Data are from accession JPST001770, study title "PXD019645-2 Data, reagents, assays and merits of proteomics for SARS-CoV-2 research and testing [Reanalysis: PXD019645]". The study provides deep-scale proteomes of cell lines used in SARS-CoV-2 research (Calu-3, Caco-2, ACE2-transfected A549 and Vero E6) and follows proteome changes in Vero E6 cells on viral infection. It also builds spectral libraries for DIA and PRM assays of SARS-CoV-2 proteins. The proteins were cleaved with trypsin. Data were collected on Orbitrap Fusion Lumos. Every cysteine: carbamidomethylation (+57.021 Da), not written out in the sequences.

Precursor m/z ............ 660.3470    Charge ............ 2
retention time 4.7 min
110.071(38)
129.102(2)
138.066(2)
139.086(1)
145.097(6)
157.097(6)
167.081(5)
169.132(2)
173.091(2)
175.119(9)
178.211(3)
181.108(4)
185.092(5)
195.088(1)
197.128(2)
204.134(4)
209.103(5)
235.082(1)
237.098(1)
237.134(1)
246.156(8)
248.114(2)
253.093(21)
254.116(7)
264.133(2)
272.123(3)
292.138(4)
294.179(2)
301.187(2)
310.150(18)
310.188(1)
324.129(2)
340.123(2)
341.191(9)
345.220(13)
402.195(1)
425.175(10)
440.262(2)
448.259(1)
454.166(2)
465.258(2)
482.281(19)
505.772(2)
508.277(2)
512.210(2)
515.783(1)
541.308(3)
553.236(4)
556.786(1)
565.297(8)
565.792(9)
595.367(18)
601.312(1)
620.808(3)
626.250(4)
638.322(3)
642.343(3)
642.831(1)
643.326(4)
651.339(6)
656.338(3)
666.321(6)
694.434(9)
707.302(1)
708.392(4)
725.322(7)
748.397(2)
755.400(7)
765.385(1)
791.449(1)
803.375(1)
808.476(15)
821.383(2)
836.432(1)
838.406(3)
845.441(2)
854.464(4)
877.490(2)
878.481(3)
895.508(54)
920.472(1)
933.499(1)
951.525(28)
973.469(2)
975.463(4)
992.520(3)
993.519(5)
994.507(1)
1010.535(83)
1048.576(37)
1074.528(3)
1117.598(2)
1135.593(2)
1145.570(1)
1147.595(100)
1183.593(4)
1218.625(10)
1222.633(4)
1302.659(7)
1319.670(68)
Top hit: TAHDSNVLHVAR
Estimated confidence: 99%
Next best: none
Mods: none; Mass error: +4.0 ppm; Intensity explained: 65%; Backbone bonds with an ion: 11 of 11
Explained peaks:
| m/z | ion |
|---|---|
| 110.071 | imm. H |
| 145.097 | a2 |
| 173.091 | b2 |
| 175.119 | y1 |
| 181.108 | internal-AH-CO |
| 209.103 | internal-AH |
| 237.134 | internal-HV |
| 246.156 | y2 |
| 253.093 | internal-HD |
| 292.138 | b3-H2O |
| 310.150 | b3 |
| 324.129 | internal-AHD |
| 340.123 | internal-HDS |
| 345.220 | y3 |
| 425.175 | b4 |
| 448.259 | y8++ |
| 454.166 | internal-HDSN |
| 465.258 | y4-NH3 |
| 482.281 | y4 |
| 505.772 | y9++ |
| 512.210 | b5 |
| 565.297 | y10-H2O++ |
| 565.792 | y10-NH3++ |
| 595.367 | y5 |
| 601.312 | y11-NH3++ |
| 626.250 | b6 |
| 651.339 | precursor-H2O++ |
| 694.434 | y6 |
| 707.302 | b7-H2O |
| 725.322 | b7 |
| 791.449 | y7-NH3 |
| 808.476 | y7 |
| 821.383 | b8-NH3 |
| 838.406 | b8 |
| 877.490 | y8-H2O |
| 878.481 | y8-NH3 |
| 895.508 | y8 |
| 975.463 | b9 |
| 992.520 | y9-H2O |
| 1010.535 | y9 |
| 1074.528 | b10 |
| 1145.570 | b11 |
| 1147.595 | y10 |
| 1218.625 | y11 |